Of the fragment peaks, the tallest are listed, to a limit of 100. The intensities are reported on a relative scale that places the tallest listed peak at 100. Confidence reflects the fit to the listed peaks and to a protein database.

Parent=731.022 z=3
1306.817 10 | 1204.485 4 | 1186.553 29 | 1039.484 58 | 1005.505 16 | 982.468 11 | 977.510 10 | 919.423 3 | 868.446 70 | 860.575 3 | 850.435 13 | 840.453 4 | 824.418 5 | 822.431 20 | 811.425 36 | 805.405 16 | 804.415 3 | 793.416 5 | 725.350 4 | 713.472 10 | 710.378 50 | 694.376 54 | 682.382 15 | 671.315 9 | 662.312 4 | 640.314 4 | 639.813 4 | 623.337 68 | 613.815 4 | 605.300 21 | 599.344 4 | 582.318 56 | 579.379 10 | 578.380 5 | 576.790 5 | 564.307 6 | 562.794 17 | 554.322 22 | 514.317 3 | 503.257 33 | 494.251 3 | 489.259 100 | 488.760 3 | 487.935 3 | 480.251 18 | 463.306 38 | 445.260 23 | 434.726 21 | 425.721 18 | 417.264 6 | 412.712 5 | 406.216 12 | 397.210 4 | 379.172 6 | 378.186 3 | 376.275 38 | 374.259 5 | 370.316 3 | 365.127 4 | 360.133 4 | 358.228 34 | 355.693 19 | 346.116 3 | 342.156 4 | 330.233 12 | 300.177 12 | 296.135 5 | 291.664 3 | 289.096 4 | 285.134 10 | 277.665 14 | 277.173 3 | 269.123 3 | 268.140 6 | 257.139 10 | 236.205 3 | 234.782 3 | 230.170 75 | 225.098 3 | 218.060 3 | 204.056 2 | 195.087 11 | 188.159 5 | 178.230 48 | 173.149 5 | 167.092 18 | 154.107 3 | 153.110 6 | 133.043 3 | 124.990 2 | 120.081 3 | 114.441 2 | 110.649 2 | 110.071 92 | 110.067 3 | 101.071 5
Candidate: (+229.16)-QSHQTGHFGC(+57.02)QAC(+57.02)SK(+229.16) (almost certain)
Modified residues: a TMT 6/10/11-plex tag on the N-terminus, carbamidomethylation on C10, carbamidomethylation on C13 and a TMT 6/10/11-plex tag on K15; Intensity explained: 75%; Cleavages seen: 14 of 14; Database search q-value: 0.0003; From protein: Zinc finger protein 646 (Zfp646, A0ABK0M1T0); Location: 1283-1297; Order not shown by the fragments: none
Ions assigned: 376.275 (y1), 463.306 (y2), 623.337 (y3), 694.376 (y4), 822.431 (y5), 982.468 (y6), 1039.484 (y7), 1186.553 (y8), 662.312 (y9^2), 358.228 (b1), 445.260 (b2), 582.318 (b3), 291.664 (b3^2), 710.378 (b4), 355.693 (b4^2), 811.425 (b5), 406.216 (b5^2), 868.446 (b6), 434.726 (b6^2), 1005.505 (b7), 503.257 (b7^2), 576.790 (b8^2), 605.300 (b9^2), 804.415 (y5-18), 805.405 (y5-17), 564.307 (b3-18), 793.416 (b5-18), 397.210 (b5-18^2), 850.435 (b6-18), 425.721 (b6-18^2), 494.251 (b7-18^2), 330.233 (a1), 417.264 (a2), 554.322 (a3), 682.382 (a4), 840.453 (a6), 977.510 (a7), 725.350 (prec-17^3), 167.092 (internal GH-28), 195.087 (internal GH), 218.060 (internal GC(+57.02)), 225.098 (internal SH), 257.139 (internal HF-28), 285.134 (internal HF), 289.096 (internal C(+57.02)Q), 296.135 (internal TGH), 342.156 (internal GHF), 346.116 (internal GC(+57.02)Q), 360.133 (internal C(+57.02)QA), 365.127 (internal FGC(+57.02)), 101.071 (imm. Q), 110.071 (imm. H), 120.081 (imm. F), 133.043 (imm. C(cam)), 230.170 (cleaved tag)

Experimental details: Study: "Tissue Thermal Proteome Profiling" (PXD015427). The sample was prepared from Rattus norvegicus. Digestion was done with trypsin. How were the spectra acquired? On Q Exactive, using HCD.